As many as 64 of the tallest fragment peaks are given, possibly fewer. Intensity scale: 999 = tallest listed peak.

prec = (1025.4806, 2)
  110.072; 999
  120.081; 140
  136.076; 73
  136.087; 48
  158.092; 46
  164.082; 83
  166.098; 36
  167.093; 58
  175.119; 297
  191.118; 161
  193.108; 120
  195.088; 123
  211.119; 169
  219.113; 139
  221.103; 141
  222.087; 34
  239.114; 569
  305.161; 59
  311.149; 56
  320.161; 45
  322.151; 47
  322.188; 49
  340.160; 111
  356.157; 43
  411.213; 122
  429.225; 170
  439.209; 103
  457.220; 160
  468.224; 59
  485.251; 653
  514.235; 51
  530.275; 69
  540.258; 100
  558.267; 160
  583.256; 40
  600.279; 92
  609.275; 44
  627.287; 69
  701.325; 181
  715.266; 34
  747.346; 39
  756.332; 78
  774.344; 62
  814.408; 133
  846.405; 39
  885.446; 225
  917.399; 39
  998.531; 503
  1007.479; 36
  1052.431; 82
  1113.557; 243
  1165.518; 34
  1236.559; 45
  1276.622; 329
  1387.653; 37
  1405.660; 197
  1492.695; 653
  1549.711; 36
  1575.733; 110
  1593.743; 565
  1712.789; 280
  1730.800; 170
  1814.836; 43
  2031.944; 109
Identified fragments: 110.072: H immonium | 120.081: F immonium | 136.076: Y immonium | 158.092: y1-NH3 | 175.119: y1 | 191.118: a2 | 211.119: int TH-CO | 219.113: b2 | 221.103: int TH-H2O | 239.114: int TH | 305.161: y2-NH3 | 320.161: b3 | 322.151: int THT-H2O | 322.188: y2 | 340.160: int THT | 429.225: a4 | 439.209: b4-H2O | 457.220: b4 | 468.224: y3-NH3 | 485.251: y3 | 530.275: a5 | 540.258: b5-H2O | 558.267: b5 | 583.256: b10++ | 600.279: y4 | 627.287: b6-H2O | 701.325: y5 | 756.332: b7-H2O | 774.344: b7 | 814.408: y6 | 885.446: y7 | 998.531: y8 | 1052.431: b9 | 1113.557: y9 | 1165.518: b10 | 1236.559: b11 | 1276.622: y10 | 1387.653: y11-H2O | 1405.660: y11 | 1492.695: y12 | 1575.733: y13-H2O | 1593.743: y13 | 1712.789: y14-H2O | 1730.800: y14 | 1814.836: y15-NH3
ID: AFTHTSEYDLAITDYFR 0.99
Molecular formula: C94H132N22O30 | Monoisotopic mass: 2048.9480 Da | Precursor error: -0.6 ppm | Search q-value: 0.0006

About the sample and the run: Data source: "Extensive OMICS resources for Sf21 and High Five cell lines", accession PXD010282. The study covers Spodoptera frugiperda and Trichoplusia ni. Conditions of this sample: strain: Sf21; material: cells; extract: tryptic peptides, high pH reversed-phase prefractionated; method: MaxQuant Andromeda peak list, HCD FTMS. The protease here was trypsin. Fragment m/z values are singly charged equivalents where a charge could be assigned, and as recorded otherwise.